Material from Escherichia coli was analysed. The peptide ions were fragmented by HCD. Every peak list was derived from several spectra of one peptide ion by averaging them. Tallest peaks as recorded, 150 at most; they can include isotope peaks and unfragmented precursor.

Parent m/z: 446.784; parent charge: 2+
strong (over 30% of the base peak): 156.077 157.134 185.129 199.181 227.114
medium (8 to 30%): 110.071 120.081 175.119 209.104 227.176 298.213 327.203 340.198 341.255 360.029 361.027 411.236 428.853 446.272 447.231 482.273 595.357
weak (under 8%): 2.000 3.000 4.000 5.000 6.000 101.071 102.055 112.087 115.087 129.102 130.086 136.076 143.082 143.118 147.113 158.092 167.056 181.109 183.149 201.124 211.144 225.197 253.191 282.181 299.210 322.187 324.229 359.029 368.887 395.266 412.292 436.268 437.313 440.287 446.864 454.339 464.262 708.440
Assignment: ALLLAALAH
Posterior probability: 99%
Other candidates: none in contention
Elemental formula: C42H73N11O10 | Theoretical neutral mass: 891.5542 Da | Bonds covered: 7 of 8 | From protein: 3-phosphoshikimate 1-carboxyvinyltransferase (aroA, P0A6D3) | Organism: Escherichia coli | Order not shown by the fragments: A1-L2
Fragment annotation:
mz,ion
156.077,y1
227.114,y2
340.198,y3
411.236,y4
482.273,y5
595.357,y6
708.440,y7
185.129,b2
298.213,b3
209.104,y2-H2O
322.187,y3-H2O
157.134,a2
115.087,AA-CO internal
143.082,AA internal
199.181,LL-CO internal
227.176,LL internal
327.203,AALA internal
110.071,imm(H)